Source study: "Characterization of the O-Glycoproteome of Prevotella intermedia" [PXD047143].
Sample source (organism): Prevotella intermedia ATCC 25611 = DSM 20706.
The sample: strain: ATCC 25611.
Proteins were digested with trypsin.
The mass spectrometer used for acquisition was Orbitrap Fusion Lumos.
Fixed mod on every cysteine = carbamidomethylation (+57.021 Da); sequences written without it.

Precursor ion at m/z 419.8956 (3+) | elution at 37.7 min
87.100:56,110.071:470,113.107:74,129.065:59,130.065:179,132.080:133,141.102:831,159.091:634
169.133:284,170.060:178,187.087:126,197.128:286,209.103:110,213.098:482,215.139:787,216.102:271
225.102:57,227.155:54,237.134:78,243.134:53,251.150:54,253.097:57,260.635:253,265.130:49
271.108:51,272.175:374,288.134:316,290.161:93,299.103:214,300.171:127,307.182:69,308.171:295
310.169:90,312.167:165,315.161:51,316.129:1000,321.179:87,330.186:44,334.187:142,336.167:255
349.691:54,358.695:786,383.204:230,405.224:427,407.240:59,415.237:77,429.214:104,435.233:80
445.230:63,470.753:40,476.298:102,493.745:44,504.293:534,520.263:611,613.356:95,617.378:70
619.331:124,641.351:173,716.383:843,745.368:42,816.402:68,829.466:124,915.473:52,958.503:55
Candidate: IWEIPVHAVHG
Match confidence: 99%
PTMs: none
Elemental formula: C60H88N16O14
Precursor error: -1.3 ppm
Explained intensity: 74%
Bonds covered: 8 of 10
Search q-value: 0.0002
Observed mass: 1256.665 Da
Residues the ladder does not order: I1-W2, H10-G11
Explained peaks: 110.071 (imm H), 159.091 (imm W), 169.133 (internal-PV-CO), 197.128 (internal-PV), 209.103 (internal-HA), 213.098 (y2), 215.139 (internal-EI-CO), 237.134 (internal-VH), 243.134 (internal-EI), 260.635 (y5^2), 272.175 (a2), 288.134 (internal-WE-CO), 300.171 (b2), 308.171 (internal-VHA), 310.169 (y6^2), 312.167 (y3), 316.129 (internal-WE), 334.187 (internal-PVH), 358.695 (y7^2), 383.204 (y4), 405.224 (internal-PVHA), 407.240 (internal-VHAV), 415.237 (y8^2), 429.214 (b3), 445.230 (internal-HAVH), 470.753 (y9-H2O^2), 504.293 (internal-PVHAV), 520.263 (y5), 619.331 (y6), 641.351 (internal-PVHAVH), 716.383 (y7), 829.466 (y8), 958.503 (y9)